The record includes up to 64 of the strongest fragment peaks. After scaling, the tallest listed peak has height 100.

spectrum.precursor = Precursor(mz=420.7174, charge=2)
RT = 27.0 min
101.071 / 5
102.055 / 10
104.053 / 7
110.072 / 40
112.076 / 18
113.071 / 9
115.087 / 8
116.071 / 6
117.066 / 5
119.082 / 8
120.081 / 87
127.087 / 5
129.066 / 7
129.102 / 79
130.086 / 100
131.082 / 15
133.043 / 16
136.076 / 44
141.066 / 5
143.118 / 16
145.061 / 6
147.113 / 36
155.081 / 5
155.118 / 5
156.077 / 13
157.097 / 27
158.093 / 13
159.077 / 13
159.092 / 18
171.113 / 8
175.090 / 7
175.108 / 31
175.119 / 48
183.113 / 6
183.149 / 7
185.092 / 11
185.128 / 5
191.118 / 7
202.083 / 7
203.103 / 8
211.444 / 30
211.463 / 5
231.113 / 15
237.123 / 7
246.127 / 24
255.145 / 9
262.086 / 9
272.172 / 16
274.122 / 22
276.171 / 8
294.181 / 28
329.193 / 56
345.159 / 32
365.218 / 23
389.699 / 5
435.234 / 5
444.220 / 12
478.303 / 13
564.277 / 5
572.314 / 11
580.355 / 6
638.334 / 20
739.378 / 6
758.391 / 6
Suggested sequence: TTC(cam)LAFK (prob. 0.99)
Mods: carbamidomethylation on C3
Elemental formula: C37H61N9O11S
Precursor mass error: -1.0 ppm
Explained intensity: 43%
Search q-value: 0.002
Measured neutral mass: 839.420 Da
Residues whose order the peaks leave open: none
Marked peaks: y1 147.113, y2 294.181, y3 365.218, y4 478.303, y5 638.334, y6 739.378, b2 203.103, y1-H2O 129.102, y1-NH3 130.086, y2-H2O 276.171, b2-H2O 185.092, a2 175.108, int C(cam)LA 345.159, F immonium 120.081, C(cam) immonium 133.043

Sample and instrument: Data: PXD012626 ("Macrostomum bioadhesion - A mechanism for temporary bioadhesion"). Source species: Macrostomum lignano. Conditions of this sample: strain: DV1. Enzyme: trypsin. Measured on Q Exactive (HCD).